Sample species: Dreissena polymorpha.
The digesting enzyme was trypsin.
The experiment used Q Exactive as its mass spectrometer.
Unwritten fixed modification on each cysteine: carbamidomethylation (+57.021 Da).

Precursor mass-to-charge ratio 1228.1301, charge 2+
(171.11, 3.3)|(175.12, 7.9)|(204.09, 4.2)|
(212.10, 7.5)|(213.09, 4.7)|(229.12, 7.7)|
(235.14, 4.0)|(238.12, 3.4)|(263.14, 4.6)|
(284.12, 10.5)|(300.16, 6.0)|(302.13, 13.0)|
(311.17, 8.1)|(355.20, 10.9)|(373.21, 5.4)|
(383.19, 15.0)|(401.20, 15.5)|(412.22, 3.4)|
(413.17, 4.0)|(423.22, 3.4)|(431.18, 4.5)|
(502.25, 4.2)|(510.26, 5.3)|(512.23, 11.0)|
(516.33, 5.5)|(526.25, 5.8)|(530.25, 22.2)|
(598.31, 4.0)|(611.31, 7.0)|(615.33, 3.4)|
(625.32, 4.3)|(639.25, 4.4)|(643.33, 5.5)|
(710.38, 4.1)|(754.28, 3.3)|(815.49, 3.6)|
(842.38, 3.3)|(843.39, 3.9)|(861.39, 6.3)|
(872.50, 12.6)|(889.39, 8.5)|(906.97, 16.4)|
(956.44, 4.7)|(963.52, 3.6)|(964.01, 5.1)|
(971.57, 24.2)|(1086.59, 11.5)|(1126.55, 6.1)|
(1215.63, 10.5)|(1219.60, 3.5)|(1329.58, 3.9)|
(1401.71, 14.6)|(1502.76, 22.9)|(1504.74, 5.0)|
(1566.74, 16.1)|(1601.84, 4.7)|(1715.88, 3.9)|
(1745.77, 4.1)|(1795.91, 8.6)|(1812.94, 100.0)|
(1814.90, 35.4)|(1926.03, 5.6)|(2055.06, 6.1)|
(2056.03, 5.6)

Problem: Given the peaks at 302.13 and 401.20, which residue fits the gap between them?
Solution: The gap comes to 99.07. The residue that fits is valine (V), residue mass 99.07.

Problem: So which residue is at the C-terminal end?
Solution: R (arginine).

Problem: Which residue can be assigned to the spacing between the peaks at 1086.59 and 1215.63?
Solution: A residue mass of 129.04, that of glutamate (E), matches the observed gap of 129.04.

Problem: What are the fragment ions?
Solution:
| m/z | ion |
|---|---|
| 175.12 | y1 |
| 516.33 | y4 |
| 815.49 | y7 |
| 872.50 | y8 |
| 971.57 | y9 |
| 1086.59 | y10 |
| 1215.63 | y11 |
| 1401.71 | y12 |
| 1502.76 | y13 |
| 1601.84 | y14 |
| 1715.88 | y15 |
| 1812.94 | y16 |
| 906.97 | y16 2+ |
| 1926.03 | y17 |
| 963.52 | y17 2+ |
| 2055.06 | y18 |
| 302.13 | b3 |
| 401.20 | b4 |
| 530.25 | b5 |
| 643.33 | b6 |
| 1795.91 | y16-NH3 |
| 213.09 | b2-H2O |
| 284.12 | b3-H2O |
| 383.19 | b4-H2O |
| 512.23 | b5-H2O |
| 625.32 | b6-H2O |
| 1566.74 | b14-NH3 |
| 373.21 | a4 |
| 502.25 | a5 |
| 615.33 | a6 |
| 1219.60 | precursor-NH3 2+ |
| 171.11 | int AV |
| 212.10 | int PN |
| 229.12 | int VE |
| 300.16 | int AVE |
| 311.17 | int PNV |
| 412.22 | int PNVT |

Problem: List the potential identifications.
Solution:
#1 ETAVEIPNVTWEDVGGLENVKR [very high, 99%]
Likely interfering peptide: YVLDCTHPVEDGIMDVTSFEK [z=2] - b2 263.14, y3 423.22, y4 510.26, y5 611.31, b7 889.39, y8 956.44, y10 1126.55, b11 1329.58, b15 1745.77